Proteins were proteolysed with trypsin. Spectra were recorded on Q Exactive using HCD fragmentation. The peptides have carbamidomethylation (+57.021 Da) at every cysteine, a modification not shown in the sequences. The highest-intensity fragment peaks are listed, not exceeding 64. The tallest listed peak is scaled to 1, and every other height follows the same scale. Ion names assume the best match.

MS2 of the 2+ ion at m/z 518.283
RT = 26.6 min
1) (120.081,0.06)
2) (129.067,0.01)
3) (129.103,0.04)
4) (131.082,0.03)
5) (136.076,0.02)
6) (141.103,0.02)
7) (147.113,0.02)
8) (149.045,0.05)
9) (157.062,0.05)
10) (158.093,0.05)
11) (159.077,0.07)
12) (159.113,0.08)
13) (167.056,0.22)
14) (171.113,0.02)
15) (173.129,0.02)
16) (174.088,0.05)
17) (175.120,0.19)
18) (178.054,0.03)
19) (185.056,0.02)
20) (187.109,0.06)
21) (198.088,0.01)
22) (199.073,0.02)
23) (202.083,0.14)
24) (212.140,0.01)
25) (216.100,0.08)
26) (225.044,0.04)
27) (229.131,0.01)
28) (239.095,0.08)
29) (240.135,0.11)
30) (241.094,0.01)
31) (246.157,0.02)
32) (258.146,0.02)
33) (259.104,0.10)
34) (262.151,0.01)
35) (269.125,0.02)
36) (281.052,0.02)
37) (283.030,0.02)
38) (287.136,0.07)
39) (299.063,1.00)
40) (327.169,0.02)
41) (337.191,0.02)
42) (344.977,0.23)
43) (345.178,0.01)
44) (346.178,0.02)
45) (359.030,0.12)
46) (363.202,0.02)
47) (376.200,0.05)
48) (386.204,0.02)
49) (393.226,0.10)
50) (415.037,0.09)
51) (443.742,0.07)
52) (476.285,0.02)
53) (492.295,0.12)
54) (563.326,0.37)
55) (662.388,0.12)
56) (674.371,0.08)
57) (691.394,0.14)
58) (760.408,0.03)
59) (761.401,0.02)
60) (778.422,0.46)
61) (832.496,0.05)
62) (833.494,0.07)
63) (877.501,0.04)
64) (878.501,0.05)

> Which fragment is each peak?
175.120 = y1 +R; 246.157 = y2 +A; 393.226 = y3 +F; 492.295 = y4 +V; 691.394 = y6 +QA; 778.422 = y7 +S; 877.501 = y8 +V; 159.077 = b2 +AS; 258.146 = b3 +V; 345.178 = b4 +S; 158.093 = y1-NH3; 229.131 = y2-NH3; 376.200 = y3-NH3; 674.371 = y6-NH3; 760.408 = y7-H2O; 761.401 = y7-NH3; 240.135 = b3-H2O; 327.169 = b4-H2O; 131.082 = a2; 269.125 = internal SQA-H2O; 287.136 = internal SQA; 386.204 = internal VSQA; 120.081 = imm(F)

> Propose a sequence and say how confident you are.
{"ASVSQAVFAR": "99%"}

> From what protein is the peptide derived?
DNA-binding protein SATB2 (SATB2, Q9UPW6), residues 375 to 384.

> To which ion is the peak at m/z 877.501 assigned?
Peak m/z 877.501 -> y8: the last 8 residues (VSQAVFAR), charge 1+.